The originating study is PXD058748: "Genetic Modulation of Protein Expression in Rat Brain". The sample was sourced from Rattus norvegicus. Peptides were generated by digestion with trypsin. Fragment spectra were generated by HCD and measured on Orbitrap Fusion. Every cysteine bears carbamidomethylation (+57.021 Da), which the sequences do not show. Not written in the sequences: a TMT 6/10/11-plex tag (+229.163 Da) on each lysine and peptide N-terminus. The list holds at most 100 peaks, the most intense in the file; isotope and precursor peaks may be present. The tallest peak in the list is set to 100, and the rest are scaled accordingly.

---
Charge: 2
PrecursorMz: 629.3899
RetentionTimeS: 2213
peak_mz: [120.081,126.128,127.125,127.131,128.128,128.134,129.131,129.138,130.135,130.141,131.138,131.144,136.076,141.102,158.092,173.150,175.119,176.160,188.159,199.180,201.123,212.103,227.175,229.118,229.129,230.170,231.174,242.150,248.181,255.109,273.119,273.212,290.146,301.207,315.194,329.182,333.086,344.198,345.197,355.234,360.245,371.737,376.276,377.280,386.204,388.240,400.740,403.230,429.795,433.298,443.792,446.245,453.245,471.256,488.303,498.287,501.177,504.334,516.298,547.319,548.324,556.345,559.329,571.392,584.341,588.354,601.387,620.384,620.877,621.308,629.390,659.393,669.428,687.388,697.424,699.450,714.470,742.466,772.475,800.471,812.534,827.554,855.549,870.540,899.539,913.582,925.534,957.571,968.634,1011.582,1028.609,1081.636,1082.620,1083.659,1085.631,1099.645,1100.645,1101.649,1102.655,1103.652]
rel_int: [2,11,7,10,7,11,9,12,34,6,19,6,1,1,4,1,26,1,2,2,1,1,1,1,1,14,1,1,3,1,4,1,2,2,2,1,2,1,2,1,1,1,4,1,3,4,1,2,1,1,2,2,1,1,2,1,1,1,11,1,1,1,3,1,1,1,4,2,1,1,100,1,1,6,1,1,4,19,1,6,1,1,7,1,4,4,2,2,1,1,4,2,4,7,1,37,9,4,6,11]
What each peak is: y1 175.119; y5 571.392; y6 699.450; y7 812.534; y8 913.582; b1 345.197; b2 446.245; b3 559.329; b4 687.388; b5 800.471; b6 899.539; b8 1083.659; y1-NH3 158.092; y2-NH3 229.129; a4 659.393; a5 772.475; precursor-H2O²⁺ 620.384; precursor-NH3²⁺ 620.877; precursor²⁺ 629.390; int IQL 355.234; cleaved tag 230.170; reporter 126.128; reporter 127.125; reporter 127.131; reporter 128.128; reporter 128.134; reporter 129.131; reporter 129.138; reporter 130.135; reporter 130.141; reporter 131.138; reporter 131.144; cleaved tag M+1 231.174
Assignment: DTIQLVIAR
Conf.: very strong, 99%
Lower-ranked matches: nothing close
Modified residues: only the fixed ones
Calculated mass: 1256.7655 Da
Explained intensity: 62%
Cleavages seen: 7 of 8
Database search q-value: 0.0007
Source protein: Multiple PDZ domain protein (Mpdz, O55164)
Species: Rattus norvegicus
Residues the ladder does not order: I7-A8